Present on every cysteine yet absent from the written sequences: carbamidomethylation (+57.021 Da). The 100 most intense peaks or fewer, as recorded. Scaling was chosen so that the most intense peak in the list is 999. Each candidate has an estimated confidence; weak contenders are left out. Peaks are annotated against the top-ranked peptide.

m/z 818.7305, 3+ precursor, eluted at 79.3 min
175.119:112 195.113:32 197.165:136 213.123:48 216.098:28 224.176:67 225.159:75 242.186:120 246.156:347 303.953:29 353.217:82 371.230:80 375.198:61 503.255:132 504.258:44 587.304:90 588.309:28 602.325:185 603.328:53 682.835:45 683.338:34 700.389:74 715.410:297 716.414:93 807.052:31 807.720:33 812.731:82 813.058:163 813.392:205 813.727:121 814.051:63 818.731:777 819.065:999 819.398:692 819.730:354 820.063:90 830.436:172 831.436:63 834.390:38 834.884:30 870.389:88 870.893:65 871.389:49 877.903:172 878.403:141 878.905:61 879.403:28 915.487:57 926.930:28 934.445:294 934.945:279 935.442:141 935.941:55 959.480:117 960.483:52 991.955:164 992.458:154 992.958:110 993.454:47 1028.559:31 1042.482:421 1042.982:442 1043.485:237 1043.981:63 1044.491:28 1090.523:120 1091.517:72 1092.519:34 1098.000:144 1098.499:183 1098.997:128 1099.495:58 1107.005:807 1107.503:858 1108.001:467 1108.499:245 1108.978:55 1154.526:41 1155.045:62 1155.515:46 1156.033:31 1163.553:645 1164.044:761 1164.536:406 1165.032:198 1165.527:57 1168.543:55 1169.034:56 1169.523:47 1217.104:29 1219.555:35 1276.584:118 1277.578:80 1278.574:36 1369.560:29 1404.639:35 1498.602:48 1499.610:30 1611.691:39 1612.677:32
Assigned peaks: -
Likeliest peptide: unknown
Observed mass: 2453.170 Da

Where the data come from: Species of origin: Mus musculus. Enzyme: trypsin. The spectra come from Q Exactive HF, and fragmentation was by HCD.